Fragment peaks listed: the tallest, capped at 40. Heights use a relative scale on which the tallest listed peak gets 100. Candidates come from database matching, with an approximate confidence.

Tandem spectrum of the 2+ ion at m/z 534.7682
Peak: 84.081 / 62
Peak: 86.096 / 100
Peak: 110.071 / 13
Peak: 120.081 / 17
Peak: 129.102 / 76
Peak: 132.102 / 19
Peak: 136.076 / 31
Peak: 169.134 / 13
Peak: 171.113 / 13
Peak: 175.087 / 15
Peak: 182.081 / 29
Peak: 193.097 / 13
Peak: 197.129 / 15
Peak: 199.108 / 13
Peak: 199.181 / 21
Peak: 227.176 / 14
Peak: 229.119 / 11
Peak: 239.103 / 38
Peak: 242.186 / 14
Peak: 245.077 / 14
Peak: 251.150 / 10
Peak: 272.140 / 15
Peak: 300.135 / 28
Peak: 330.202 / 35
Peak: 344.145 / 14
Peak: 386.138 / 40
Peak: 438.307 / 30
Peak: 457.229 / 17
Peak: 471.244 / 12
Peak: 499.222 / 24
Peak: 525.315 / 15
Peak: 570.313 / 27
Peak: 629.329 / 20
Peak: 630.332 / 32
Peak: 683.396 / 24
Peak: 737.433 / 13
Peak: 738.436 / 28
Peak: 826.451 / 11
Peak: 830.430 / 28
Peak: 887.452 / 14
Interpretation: ILDEVIM(ox)GY, almost certain
Mass error: +0.9 ppm
Matched intensity: 47%
Backbone bonds with an ion: 6 of 8
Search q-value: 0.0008
Protein: Kinesin-like protein KIF11 (KIF11, P52732)
Residues: 89-97
Organism: Homo sapiens
Fragment matches: y1 = 182.081 | y2 = 239.103 | y3 = 386.138 | y4 = 499.222 | b2 = 227.176 | b4 = 471.244 | b5 = 570.313 | b6 = 683.396 | b7 = 830.430 | b8 = 887.452 | a2 = 199.181 | internal LD = 229.119 | internal DE = 245.077 | internal DEV = 344.145 | internal LDEV = 457.229 | immonium L/I = 86.096 | immonium Y = 136.076

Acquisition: Organism: Homo sapiens. The sample: run type: fraction series; strain: SK-N-MC expressing HLA-A*02:01; material: cells; health: Ewing sarcoma; treatment: interferon gamma; dose: 100 IU/mL; time: 24 h; extract: HLA class I peptides (bb7.2 immunoprecipitation); fraction: 6. There was no protease digestion in this experiment. The fragmentation method was HCD, and the measurements were made on Orbitrap Fusion.